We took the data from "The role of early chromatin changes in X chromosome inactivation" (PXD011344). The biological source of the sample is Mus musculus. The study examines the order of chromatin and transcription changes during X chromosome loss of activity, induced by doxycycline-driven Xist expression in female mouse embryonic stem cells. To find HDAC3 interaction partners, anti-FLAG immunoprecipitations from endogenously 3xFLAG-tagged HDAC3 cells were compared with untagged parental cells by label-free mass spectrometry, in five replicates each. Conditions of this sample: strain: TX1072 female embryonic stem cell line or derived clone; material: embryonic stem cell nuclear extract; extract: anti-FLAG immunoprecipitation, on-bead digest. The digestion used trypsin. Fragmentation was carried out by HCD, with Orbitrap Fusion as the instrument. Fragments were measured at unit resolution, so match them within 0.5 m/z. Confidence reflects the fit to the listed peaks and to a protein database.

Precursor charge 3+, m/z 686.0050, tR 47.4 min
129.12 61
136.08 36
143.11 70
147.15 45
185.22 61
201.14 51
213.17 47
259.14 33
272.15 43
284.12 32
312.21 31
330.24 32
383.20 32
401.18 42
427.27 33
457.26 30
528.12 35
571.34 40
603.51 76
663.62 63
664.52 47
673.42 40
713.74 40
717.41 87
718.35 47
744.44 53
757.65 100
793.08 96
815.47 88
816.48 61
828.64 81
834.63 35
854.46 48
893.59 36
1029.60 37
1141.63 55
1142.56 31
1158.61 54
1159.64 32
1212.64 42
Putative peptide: AAEEAASTLASSIHPEQCIK (99%)
Elemental formula: C86H142N24O32S
Theoretical neutral mass: 2054.9943 Da
Precursor mass error: -0.5 ppm
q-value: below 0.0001
Protein match: CLIP-associating protein 1 (Clasp1, Q80TV8)
Location: 1403-1422
Taxon: Mus musculus
Precursor neutral mass: 2054.993 Da
Fragment matches:
129.12 61 y1-H2O
136.08 36 n/a
143.11 70 b2
147.15 45 y1
185.22 61 n/a
201.14 51 n/a
213.17 47 n/a
259.14 33 n/a
272.15 43 b3
284.12 32 n/a
312.21 31 n/a
330.24 32 n/a
383.20 32 b4-H2O
401.18 42 b4
427.27 33 n/a
457.26 30 n/a
528.12 35 n/a
571.34 40 y10++
603.51 76 n/a
663.62 63 y12++
664.52 47 n/a
673.42 40 n/a
713.74 40 y13++
717.41 87 y6
718.35 47 y6 M+1
744.44 53 n/a
757.65 100 y14++
793.08 96 y15++
815.47 88 n/a
816.48 61 n/a
828.64 81 y16++
834.63 35 n/a
854.46 48 y7
893.59 36 n/a
1029.60 37 n/a
1141.63 55 y10
1142.56 31 y10 M+1
1158.61 54 n/a
1159.64 32 n/a
1212.64 42 y11